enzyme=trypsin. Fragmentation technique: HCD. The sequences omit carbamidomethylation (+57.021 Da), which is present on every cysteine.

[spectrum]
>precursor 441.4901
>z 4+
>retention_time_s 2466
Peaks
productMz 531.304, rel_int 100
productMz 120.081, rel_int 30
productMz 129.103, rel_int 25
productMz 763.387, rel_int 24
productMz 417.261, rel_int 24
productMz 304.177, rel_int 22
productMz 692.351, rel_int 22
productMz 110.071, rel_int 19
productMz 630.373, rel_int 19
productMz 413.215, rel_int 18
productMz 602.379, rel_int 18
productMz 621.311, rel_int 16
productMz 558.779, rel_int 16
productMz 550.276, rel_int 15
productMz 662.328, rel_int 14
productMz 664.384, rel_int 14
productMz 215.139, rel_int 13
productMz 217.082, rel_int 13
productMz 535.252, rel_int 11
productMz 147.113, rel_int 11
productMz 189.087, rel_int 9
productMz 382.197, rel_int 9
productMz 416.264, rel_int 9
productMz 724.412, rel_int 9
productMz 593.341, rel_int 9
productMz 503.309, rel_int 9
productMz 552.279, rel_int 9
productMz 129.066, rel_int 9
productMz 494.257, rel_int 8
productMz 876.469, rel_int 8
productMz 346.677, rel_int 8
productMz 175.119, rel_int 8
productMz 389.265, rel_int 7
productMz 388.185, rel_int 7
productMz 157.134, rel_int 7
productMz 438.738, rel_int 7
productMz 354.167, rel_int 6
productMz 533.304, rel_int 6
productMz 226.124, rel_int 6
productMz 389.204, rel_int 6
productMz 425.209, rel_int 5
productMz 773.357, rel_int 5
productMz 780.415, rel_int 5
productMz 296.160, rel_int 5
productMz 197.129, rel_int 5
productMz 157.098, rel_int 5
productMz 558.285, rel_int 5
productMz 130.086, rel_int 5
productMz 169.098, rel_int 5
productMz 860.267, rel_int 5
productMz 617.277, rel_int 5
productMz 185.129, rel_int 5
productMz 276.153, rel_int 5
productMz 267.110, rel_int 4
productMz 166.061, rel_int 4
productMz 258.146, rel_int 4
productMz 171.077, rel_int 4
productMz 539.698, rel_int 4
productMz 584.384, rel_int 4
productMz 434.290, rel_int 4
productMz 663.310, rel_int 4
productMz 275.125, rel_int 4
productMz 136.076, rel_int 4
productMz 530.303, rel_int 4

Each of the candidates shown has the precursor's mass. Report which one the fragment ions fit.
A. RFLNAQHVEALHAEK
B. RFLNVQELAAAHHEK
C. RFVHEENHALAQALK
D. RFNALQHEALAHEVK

Answer: B
Matches among the b and y ions: 5 for A, 15 for B, 2 for C and 2 for D.

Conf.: 0.99
Fragment ions: y1 147.113, y2 276.153, y3 413.215, y4 550.276, y5 621.311, y6 692.351, y6^2+ 346.677, y7 763.387, y7^2+ 382.197, y8 876.469, y8^2+ 438.738, b2 304.177, b3 417.261, b4 531.304, b5 630.373, y1-18 129.103, y1-17 130.086, y2-18 258.146, y9-18^2+ 494.257, y10-18^2+ 558.285, y10-17^2+ 558.779, a3 389.265, a4 503.309, a5 602.379, internal LA-28 157.134, internal LA 185.129, internal HE 267.110, internal HH 275.125, imm. H 110.071, imm. F 120.081